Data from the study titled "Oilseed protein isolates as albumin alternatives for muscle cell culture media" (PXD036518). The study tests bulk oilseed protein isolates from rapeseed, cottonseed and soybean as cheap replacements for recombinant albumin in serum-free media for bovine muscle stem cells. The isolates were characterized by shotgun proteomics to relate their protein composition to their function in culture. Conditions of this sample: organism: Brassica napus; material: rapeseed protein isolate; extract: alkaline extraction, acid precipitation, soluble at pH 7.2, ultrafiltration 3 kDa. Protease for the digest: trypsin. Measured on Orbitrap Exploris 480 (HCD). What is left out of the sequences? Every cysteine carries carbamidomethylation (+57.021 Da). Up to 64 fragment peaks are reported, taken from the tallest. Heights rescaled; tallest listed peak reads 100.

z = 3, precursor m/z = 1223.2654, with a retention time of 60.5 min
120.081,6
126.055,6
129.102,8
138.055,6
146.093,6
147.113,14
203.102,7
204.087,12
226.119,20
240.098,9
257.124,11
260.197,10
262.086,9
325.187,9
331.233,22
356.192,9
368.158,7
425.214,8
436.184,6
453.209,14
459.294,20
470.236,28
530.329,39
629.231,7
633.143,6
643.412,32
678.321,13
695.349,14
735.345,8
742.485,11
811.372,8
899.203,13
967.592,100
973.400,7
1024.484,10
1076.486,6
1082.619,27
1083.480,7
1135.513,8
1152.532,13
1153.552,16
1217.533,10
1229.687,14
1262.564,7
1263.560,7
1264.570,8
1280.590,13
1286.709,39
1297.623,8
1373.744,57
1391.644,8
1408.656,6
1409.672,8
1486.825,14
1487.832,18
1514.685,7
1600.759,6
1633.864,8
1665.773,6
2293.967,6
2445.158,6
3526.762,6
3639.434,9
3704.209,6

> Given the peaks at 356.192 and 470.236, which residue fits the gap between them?
The residue matching the gap of 114.044 is asparagine (N), residue mass 114.043.

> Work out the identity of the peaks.
147.11 (y1 +K), 260.20 (y2 +L), 331.23 (y3 +A), 459.29 (y4 +Q), 530.33 (y5 +A), 643.41 (y6 +L), 742.49 (y7 +V), 967.59 (y9 +PQ), 1082.62 (y10 +D), 1229.69 (y11 +F), 1286.71 (y12 +G), 1373.74 (y13 +S), 1486.83 (y14 +L), 1633.86 (y15 +M(ox)), 356.19 (b4), 470.24 (b5 +N), 695.35 (b7 +PQ), 1024.48 (b11), 1152.53 (b12 +Q), 1280.59 (b13 +Q), 1408.66 (b14 +Q), 129.10 (y1-H2O), 453.21 (b5-NH3), 678.32 (b7-NH3), 735.35 (b8-NH3), 1135.51 (b12-NH3), 1263.56 (b13-NH3), 1391.64 (b14-NH3), 226.12 (int. PQ), 257.12 (int. QQ), 262.09 (int. NM(ox)), 325.19 (int. PQV), 120.08 (F immonium), 1264.57 (b13-NH3+i), 1409.67 (b14+i), 1487.83 (y14+i)

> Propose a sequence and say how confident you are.
- LAGNNPQGGSQQQQQQQQNM(ox)LSGFDPQVLAQALK, 99%